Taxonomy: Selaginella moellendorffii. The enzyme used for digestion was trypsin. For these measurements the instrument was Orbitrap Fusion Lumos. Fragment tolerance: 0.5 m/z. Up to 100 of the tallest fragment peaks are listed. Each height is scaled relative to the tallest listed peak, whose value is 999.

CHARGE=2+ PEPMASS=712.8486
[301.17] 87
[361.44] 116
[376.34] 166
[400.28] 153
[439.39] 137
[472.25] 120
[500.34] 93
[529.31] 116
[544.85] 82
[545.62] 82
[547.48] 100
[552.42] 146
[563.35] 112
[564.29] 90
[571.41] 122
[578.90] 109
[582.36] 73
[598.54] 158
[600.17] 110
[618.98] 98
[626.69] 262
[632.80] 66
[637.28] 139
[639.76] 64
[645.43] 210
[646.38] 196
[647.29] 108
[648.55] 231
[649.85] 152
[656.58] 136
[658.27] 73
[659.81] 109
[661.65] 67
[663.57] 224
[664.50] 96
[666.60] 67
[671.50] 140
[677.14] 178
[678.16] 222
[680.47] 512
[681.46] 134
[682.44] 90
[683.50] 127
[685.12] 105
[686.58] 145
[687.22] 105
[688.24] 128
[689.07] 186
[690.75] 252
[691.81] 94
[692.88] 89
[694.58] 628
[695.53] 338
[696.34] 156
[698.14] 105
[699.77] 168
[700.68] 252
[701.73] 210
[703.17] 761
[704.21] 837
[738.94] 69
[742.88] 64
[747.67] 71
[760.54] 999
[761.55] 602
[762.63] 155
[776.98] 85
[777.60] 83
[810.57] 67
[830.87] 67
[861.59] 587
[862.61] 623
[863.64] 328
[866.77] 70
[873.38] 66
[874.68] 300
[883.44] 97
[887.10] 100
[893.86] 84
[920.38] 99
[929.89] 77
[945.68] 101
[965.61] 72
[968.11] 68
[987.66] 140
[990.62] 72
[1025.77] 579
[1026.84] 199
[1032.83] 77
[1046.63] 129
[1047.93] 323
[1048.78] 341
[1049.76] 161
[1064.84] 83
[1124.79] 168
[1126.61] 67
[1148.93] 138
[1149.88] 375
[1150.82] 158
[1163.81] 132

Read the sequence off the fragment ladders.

Neutral mass 1423.683 Da (precursor m/z 712.8486, 2+).

From the C-terminus, the y series, with water plus one proton (19.018) as its origin:
y? 361.44: +342.42 = a gap that could be R + W
y? 547.48: +186.04 = a gap that could be W, or A + D, or E + G, or S + V
y? 648.55: +101.07 = T
y? 747.67: +99.12 = V
y? 862.61: +114.94 = D
y? 1025.77: +163.16 = Y
y? 1124.79: +99.02 = V
Subtracting the last y ion from MH+: 299.90 = a gap that could be H + Y, or N + W

With a proton (1.007) as the starting point, the b ladder from the N-terminus reads:
b? 301.17: +300.16 = a gap that could be H + Y, or N + W
b? 400.28: +99.11 = V
b? 563.35: +163.07 = Y
b? 777.60: +214.25 = a gap that could be D + V, or L/I + T
b? 965.61: +188.01 = a gap that could be G + M, or S + T
b? 1163.81: +198.20 = a gap that could be P + T, or V + V
Whole peptide (MH+, less water) minus the last b ion: 242.87 = a gap that could be D + K/Q, or E + N, or G + W, or R + S

Across the two ladders, b 965.61 to the complement of y 547.48: 87.39 = S
Across the two ladders, b 965.61 to the complement of y 361.44: 98.65 = V
Across the two ladders, b 1163.81 to the complement of y 361.44: 99.55 = V

Together the steps give [300.16 Da]VYDVTSVV[242.87 Da], with each open stretch written as its mass.

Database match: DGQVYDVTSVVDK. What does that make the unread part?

300.16: DGQ, 300.107 by calculation
242.87: DK, 243.122 by calculation
The whole peptide comes to 1423.683 Da, against 1423.683 measured.

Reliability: 0.99
Ion assignments: 301.17 b3; 361.44 y3; 400.28 b4; 547.48 y5; 563.35 b5; 648.55 y6; 704.21 precursor-H2O++; 747.67 y7; 777.60 b7; 862.61 y8; 863.64 y8 isotope; 965.61 b9; 1025.77 y9; 1026.84 y9 isotope; 1046.63 b10-H2O; 1124.79 y10; 1163.81 b11